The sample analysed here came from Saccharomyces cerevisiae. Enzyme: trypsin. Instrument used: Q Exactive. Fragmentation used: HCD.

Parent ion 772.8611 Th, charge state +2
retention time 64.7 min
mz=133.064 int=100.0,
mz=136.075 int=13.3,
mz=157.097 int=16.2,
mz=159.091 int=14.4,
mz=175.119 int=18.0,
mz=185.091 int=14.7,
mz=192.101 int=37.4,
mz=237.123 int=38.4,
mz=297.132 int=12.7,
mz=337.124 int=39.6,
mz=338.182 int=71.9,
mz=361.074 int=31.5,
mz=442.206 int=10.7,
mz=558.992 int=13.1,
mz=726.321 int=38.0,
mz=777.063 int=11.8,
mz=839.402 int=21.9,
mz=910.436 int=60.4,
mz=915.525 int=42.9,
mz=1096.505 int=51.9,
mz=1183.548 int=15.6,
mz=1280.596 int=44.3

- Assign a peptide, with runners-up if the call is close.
  YTPSWALSWDYR
Conf.: almost certain, 99%

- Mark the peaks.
  338.182 (y2) | 910.436 (y7) | 1096.505 (y8) | 1280.596 (y10) | 237.123 (a2) | 726.321 (y5) | 839.402 (y6) | 175.119 (y1) | 157.097 (int(PS-CO)) | 1183.548 (y9) | 185.091 (int(PS)) | 159.091 (imm(W)) | 136.075 (imm(Y)) | 442.206 (int(PSWA))

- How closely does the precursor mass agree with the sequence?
  Calculated m/z: 772.8621; error: -1.2 ppm.

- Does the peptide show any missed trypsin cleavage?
  No.

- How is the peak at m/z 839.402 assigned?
  The peak at m/z 839.402 comes from y6, that is, the last 6 residues (LSWDYR), charge 1+.